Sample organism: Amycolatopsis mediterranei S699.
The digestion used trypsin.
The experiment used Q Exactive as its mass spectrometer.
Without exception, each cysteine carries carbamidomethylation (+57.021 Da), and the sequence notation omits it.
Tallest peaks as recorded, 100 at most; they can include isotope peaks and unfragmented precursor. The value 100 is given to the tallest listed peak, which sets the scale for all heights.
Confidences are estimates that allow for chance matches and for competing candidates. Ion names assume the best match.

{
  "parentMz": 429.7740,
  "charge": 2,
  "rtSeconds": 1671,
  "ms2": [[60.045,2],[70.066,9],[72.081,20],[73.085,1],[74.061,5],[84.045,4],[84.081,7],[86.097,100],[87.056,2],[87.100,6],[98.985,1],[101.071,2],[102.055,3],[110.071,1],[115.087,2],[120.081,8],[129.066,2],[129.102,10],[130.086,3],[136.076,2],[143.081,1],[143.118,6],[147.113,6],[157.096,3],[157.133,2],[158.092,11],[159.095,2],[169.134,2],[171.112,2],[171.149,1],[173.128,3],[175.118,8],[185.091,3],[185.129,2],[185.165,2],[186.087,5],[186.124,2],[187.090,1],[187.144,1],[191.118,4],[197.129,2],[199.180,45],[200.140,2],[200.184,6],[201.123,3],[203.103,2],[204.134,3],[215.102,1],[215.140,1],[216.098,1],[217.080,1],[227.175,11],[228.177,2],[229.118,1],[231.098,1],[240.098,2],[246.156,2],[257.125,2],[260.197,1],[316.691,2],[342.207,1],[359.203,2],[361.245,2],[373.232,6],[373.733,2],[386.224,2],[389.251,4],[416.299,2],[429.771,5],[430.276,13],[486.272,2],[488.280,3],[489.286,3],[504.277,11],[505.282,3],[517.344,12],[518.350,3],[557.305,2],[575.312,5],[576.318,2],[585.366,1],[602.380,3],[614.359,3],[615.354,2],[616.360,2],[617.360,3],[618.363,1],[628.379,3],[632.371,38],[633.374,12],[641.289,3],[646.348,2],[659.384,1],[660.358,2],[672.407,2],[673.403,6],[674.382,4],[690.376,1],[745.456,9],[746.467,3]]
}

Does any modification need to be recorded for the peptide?
None.

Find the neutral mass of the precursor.
With 1.00728 as the proton mass, (m/z − 1.00728) × 2 = 857.533 Da.

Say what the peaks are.
mz,ion
147.113,y1 +K
416.299,y3 +IR
517.344,y4 +T
632.371,y5 +D
316.691,y5++
745.456,y6 +L
373.232,y6++
227.175,b2 +LL
129.102,y1-H2O
130.086,y1-NH3
614.359,y5-H2O
199.180,a2
429.771,precursor++
187.144,internal TI-CO
197.129,internal TI-H2O
201.123,internal LD-CO
215.140,internal TI
217.080,internal DT
229.118,internal LD
74.061,imm. T
84.081,imm. K-NH3
86.097,imm. L/I
87.100,imm. L/I iso1
200.184,a2 iso1
228.177,b2 iso1
373.733,y6++ iso1
518.350,y4 iso1
633.374,y5 iso1

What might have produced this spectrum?
LLDTIRK - 98%

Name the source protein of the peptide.
Translation initiation factor IF-2 (infB, A0A9R0P2B0), residues 517 to 523.

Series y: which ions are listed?
y1, y3, y4, y5 and y6.

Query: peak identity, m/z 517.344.
The peak at m/z 517.344 comes from y4, that is, the last 4 residues (TIRK), charge 1+.

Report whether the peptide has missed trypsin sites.
1 found, after R6.